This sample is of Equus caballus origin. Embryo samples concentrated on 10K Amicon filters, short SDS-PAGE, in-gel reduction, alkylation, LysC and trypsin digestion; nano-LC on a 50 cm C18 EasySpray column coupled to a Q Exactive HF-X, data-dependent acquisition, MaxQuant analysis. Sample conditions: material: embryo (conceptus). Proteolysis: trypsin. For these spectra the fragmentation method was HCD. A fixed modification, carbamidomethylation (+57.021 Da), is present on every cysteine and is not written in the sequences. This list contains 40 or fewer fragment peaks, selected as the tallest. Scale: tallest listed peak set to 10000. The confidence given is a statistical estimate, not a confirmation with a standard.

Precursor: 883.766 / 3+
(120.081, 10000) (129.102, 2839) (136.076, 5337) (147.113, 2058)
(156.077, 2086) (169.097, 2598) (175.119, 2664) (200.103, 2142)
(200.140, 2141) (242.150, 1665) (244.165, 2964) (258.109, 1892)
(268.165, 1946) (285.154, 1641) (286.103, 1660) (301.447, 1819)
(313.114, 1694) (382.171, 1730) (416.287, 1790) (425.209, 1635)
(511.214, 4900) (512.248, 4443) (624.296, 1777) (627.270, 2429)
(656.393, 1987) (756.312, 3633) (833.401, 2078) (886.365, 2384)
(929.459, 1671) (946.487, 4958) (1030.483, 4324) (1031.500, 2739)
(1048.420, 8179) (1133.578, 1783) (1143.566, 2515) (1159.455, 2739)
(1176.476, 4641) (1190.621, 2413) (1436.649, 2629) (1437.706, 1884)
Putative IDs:
1) ALYEELNLPAVFLQYEEDSYSR (90%)
Calculated monoisotopic mass: 2648.2646 Da
Intensity explained: 52%
Cleavages seen: 9 of 21
Neutral mass: 2648.276 Da
Assigned peaks:
- Imm-F, 120.081
- Imm-Y, 136.076
- int(PA), 169.097
- y1, 175.119
- int(LQ), 242.150
- int(PAV), 268.165
- y3, 425.209
- y4, 512.248
- y5, 627.270
- y6, 756.312
- b7, 833.401
- b8-NH3, 929.459
- b8, 946.487
- y8, 1048.420
- y9-NH3, 1159.455
- y9, 1176.476